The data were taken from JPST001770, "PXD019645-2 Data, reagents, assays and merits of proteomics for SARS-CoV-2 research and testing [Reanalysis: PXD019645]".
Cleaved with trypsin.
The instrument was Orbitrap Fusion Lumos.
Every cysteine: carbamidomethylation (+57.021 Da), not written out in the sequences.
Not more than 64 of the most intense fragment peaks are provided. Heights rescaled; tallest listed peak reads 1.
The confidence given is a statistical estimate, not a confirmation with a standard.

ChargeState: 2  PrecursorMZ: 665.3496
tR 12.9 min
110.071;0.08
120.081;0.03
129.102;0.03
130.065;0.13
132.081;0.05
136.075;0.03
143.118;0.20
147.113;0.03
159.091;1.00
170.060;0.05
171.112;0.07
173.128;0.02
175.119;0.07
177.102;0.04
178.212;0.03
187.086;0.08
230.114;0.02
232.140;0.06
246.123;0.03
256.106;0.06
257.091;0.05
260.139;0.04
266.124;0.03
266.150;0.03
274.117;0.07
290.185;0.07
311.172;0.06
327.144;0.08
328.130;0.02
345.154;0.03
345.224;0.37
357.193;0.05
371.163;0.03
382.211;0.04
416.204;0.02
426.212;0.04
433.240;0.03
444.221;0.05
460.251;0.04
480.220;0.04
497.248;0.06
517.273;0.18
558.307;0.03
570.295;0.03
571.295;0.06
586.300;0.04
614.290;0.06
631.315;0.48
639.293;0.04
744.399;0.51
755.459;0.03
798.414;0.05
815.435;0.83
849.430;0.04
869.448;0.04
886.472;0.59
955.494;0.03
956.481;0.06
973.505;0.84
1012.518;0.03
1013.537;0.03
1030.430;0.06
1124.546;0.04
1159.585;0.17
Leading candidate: GIWSAALNGDLGR (99%)
Modifications: none; Stretches of unproven order: G1-I2
Ion assignments: 143.118 a2, 159.091 imm W, 171.112 b2, 175.119 y1, 230.114 int(SAA), 232.140 y2, 246.123 int(WS-28), 256.106 int(WS-18), 274.117 int(WS), 327.144 int(WSA-18), 345.154 int(WSA), 345.224 y3, 357.193 b3, 426.212 b4-18, 444.221 b4, 460.251 y4, 497.248 b5-18, 517.273 y5, 571.295 y11-18(2+), 586.300 b6, 614.290 y6-17, 631.315 y6, 744.399 y7, 798.414 y8-17, 815.435 y8, 869.448 y9-17, 886.472 y9, 955.494 y10-18, 956.481 y10-17, 973.505 y10, 1159.585 y11